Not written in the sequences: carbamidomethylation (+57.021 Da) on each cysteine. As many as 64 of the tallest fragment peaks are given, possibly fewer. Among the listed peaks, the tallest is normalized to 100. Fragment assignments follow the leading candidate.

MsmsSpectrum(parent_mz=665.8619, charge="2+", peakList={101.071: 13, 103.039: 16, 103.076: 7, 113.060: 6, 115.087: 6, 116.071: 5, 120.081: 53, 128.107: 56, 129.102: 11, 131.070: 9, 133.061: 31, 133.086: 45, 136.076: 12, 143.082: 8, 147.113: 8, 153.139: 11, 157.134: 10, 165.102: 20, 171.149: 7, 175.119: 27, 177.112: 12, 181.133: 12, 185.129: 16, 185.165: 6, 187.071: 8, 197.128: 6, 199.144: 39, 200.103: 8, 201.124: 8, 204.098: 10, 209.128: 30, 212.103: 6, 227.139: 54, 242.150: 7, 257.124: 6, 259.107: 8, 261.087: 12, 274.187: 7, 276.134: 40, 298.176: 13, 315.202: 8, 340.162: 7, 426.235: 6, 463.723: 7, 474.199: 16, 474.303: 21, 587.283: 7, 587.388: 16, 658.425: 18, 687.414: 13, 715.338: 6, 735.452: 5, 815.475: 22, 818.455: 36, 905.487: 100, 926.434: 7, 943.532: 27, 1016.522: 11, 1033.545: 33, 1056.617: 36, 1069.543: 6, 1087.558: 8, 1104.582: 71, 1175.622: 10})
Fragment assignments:
m/z 101.071: Q immonium
m/z 115.087: int(AA-CO)
m/z 128.107: a(1)
m/z 143.082: int(AA)
m/z 157.134: int(AL-CO)
m/z 175.119: y(1)
m/z 185.129: int(AL)
m/z 199.144: a(2)
m/z 200.103: int(AQ)
m/z 201.124: int(LS)
m/z 209.128: b(2)-H2O
m/z 227.139: b(2)
m/z 274.187: y(2)
m/z 298.176: b(3)
m/z 426.235: b(4)
m/z 474.303: y(4)
m/z 587.388: y(5)
m/z 658.425: y(6)
m/z 818.455: y(7)
m/z 905.487: y(8)
m/z 926.434: b(9)-H2O
m/z 1016.522: y(9)-NH3
m/z 1033.545: y(9)
m/z 1087.558: y(10)-NH3
m/z 1104.582: y(10)
m/z 1175.622: y(11)
Rank 1: (+42.01)-LAAQSCALSLVR [leaning]
Neutral mass: 1329.709 Da

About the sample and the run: The study's record names Homo sapiens and Mus musculus. Experimental condition: strain: C2 myotubes; material: myotube lysate pull-down eluate (gel band). Peptides were produced with trypsin as the protease. The measurements were made on Q Exactive. The software merged each recognised isotope cluster into one peak at charge 1.